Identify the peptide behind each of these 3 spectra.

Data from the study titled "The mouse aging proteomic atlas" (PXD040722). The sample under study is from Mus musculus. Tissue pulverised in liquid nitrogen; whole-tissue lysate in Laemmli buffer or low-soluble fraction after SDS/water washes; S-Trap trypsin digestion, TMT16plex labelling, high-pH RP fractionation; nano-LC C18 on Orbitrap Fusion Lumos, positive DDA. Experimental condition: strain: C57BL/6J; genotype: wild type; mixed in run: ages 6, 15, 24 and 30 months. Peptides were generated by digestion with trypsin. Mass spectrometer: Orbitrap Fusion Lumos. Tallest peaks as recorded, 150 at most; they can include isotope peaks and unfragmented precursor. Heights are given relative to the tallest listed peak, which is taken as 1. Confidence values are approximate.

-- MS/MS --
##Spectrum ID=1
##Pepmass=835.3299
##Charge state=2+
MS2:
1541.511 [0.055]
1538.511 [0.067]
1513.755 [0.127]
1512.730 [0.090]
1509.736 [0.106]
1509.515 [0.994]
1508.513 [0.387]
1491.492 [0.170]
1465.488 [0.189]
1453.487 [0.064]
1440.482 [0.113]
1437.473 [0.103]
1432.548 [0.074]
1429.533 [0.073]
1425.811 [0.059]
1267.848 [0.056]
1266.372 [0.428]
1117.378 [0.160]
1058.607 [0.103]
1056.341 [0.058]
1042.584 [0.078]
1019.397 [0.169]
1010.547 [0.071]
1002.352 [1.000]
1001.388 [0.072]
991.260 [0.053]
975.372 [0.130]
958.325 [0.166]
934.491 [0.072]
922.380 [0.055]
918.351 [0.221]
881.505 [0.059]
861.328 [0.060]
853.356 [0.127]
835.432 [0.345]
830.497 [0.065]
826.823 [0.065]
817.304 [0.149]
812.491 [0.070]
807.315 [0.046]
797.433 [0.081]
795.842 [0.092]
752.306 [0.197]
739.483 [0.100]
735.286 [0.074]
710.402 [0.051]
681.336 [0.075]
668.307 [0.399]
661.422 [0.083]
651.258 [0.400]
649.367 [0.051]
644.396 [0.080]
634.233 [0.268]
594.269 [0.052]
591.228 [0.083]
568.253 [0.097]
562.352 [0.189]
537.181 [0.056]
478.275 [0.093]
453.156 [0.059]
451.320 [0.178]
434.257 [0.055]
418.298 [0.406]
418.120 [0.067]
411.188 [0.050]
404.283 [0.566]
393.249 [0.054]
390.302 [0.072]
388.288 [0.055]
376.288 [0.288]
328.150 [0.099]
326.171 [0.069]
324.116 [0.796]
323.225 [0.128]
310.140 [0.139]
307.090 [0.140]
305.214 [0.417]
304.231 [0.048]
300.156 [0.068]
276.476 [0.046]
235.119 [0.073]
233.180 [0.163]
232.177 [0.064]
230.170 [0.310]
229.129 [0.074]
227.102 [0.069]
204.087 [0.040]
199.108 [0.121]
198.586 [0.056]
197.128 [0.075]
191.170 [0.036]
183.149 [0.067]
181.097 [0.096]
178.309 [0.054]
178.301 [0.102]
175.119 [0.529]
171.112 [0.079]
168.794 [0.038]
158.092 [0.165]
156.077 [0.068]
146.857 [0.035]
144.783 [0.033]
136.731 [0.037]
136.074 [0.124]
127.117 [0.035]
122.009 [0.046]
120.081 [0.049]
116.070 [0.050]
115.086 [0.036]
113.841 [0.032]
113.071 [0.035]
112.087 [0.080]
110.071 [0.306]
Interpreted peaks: R-NH3 immonium (112.087), y(1)-NH3 (158.092), int. TP-CO (171.112), y(1) (175.119), int. TP-H2O (181.097), int. TP (199.108), int. TTP (300.156), whole tag (305.214), y(2)-NH3 (307.090), int. PTE-H2O (310.140), y(2) (324.116), int. PTE (328.150), a(1) (376.288), b(1) (404.283), y(3) (453.156), y(4)-NH3 (537.181), y(5)-NH3 (634.233), y(5) (651.258), b(3) (668.307), y(6)-NH3 (735.286), y(6) (752.306), b(4) (817.304), parent-NH3++ (826.823), y(7) (853.356), b(5) (918.351), b(6)-H2O (1001.388), y(8) (1002.352), b(6) (1019.397), y(9) (1117.378), y(10) (1266.372)
Best hit: [+304.2071]-VC[+45.9877]DC[+45.9877]TTPTEC[+45.9877]R
Confidence: fairly high

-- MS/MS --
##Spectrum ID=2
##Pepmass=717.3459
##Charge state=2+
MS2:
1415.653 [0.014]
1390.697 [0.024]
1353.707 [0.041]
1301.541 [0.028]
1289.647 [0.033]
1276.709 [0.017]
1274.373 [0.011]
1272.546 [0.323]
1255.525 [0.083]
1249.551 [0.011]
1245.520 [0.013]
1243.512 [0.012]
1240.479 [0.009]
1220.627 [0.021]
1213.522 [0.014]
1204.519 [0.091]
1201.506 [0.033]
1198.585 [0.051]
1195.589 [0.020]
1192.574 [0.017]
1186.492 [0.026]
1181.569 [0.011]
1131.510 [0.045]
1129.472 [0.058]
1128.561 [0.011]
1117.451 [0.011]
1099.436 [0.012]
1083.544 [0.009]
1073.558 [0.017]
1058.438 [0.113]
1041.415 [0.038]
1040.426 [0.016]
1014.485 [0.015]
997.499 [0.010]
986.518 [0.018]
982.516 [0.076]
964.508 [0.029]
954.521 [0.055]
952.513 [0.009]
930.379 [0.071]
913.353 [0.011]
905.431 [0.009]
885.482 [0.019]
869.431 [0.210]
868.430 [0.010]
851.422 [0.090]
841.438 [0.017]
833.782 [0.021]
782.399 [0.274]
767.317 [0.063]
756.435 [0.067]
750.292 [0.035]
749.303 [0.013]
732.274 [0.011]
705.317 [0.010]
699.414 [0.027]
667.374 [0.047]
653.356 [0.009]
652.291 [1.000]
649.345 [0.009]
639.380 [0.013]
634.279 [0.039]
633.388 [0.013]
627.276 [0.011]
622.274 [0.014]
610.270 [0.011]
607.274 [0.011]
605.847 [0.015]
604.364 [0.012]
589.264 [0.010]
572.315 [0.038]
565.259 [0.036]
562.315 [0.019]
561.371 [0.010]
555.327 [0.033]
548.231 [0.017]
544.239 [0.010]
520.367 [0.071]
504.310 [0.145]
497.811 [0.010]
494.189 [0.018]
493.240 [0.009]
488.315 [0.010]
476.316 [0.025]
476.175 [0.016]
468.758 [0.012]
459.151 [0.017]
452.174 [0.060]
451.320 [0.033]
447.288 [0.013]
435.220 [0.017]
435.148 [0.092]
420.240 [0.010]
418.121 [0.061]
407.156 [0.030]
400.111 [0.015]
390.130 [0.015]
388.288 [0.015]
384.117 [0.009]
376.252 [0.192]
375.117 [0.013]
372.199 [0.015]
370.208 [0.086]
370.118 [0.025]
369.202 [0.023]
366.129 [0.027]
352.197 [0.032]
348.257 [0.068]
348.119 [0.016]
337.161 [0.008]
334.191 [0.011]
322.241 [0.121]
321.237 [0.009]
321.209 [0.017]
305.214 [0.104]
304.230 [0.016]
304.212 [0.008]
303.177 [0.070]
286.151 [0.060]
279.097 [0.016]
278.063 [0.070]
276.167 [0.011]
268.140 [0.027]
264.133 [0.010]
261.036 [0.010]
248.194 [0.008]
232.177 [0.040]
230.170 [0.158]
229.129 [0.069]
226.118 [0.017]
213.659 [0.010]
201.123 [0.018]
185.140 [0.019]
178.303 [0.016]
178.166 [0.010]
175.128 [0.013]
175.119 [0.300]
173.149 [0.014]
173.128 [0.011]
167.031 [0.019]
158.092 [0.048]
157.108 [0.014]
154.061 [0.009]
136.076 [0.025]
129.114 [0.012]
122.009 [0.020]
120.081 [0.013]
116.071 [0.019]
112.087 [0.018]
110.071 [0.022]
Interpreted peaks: R-NH3 immonium (112.087), R immonium (129.114), Y immonium (136.076), y(1)-H2O (157.108), y(1)-NH3 (158.092), int. SI-CO (173.128), y(1) (175.119), int. SI (201.123), int. C[+45.9877]Q (278.063), int. YD (279.097), y(2)-NH3 (286.151), y(2) (303.177), whole tag (305.214), int. YDS-H2O (348.119), a(1) (348.257), int. YDS (366.129), b(1) (376.252), int. QYD (407.156), y(3)-NH3 (435.148), y(3) (452.174), a(2) (476.316), int. QYDS (494.189), b(2) (504.310), y(4)-NH3 (548.231), y(4) (565.259), y(5)-H2O (634.279), a(3) (639.380), y(5) (652.291), b(3) (667.374), y(6)-H2O (749.303), y(6)-NH3 (750.292), y(6) (767.317), b(4) (782.399), a(5) (841.438), b(5)-H2O (851.422), b(5) (869.431), y(7)-NH3 (913.353), y(7) (930.379), a(6) (954.521), b(6)-H2O (964.508), b(6) (982.516), y(8)-H2O (1040.426), y(8)-NH3 (1041.415), y(8) (1058.438), b(7) (1131.510)
Best hit: [+304.2071]-AQYDSIC[+45.9877]QR
Confidence: fairly high

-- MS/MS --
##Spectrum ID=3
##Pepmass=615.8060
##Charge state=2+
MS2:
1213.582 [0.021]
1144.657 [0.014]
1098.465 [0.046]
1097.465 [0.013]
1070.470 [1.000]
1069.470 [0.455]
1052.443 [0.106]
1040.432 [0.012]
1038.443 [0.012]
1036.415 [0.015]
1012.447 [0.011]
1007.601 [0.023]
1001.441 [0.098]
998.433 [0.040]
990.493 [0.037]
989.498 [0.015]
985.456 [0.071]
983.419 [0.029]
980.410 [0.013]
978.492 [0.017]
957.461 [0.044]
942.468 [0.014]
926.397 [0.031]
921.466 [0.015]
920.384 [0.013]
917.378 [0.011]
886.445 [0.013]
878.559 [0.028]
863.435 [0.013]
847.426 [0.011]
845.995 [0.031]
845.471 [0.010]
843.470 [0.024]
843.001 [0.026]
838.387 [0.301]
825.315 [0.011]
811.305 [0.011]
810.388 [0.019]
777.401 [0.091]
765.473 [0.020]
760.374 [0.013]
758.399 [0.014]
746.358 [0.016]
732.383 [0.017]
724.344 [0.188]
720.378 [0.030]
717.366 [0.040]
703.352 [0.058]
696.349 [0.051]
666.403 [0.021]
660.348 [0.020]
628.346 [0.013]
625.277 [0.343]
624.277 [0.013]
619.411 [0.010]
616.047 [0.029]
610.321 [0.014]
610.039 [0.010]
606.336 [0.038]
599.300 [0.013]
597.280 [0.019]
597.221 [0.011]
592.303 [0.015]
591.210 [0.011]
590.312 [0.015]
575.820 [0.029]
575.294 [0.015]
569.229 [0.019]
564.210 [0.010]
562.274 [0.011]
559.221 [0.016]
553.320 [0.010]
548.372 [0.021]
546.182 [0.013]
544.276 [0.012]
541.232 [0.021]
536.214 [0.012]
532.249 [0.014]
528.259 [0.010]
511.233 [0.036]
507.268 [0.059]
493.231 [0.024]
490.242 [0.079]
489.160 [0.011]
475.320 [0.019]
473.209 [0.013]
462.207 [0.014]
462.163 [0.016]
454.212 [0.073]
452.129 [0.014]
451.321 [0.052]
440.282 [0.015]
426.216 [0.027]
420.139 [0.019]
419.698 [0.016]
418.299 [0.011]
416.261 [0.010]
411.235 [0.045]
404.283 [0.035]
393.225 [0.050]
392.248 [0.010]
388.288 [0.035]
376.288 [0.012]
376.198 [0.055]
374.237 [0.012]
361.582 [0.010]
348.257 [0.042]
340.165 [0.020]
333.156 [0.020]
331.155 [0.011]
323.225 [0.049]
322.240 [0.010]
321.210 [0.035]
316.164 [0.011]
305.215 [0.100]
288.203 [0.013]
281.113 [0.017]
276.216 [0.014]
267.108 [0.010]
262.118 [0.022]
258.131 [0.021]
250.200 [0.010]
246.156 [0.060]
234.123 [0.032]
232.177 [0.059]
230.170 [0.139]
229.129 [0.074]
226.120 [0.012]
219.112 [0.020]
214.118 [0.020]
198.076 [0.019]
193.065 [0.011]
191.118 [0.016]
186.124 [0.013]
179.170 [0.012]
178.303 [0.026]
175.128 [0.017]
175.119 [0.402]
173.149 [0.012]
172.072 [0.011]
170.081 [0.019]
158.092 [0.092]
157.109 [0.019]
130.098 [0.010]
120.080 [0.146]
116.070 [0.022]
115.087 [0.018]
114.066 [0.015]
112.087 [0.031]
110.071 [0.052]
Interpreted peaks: R-NH3 immonium (112.087), F immonium (120.080), y(1)-H2O (157.109), y(1)-NH3 (158.092), y(1) (175.119), y(2)-NH3 (229.129), y(2) (246.156), whole tag (305.215), int. NFA (333.156), y(3)-NH3 (376.198), y(3) (393.225), a(1) (426.216), b(1) (454.212), y(4)-NH3 (490.242), y(4) (507.268), b(2) (511.233), a(3) (597.280), y(5) (606.336), b(3) (625.277), a(4) (696.349), y(6)-NH3 (703.352), y(6) (720.378), b(4) (724.344), y(7)-NH3 (760.374), y(7) (777.401), a(5) (810.388), b(5) (838.387), a(6) (957.461), b(6) (985.456)
Best hit: [+304.2071]-C[+45.9877]GNVNFAR
Confidence: fairly high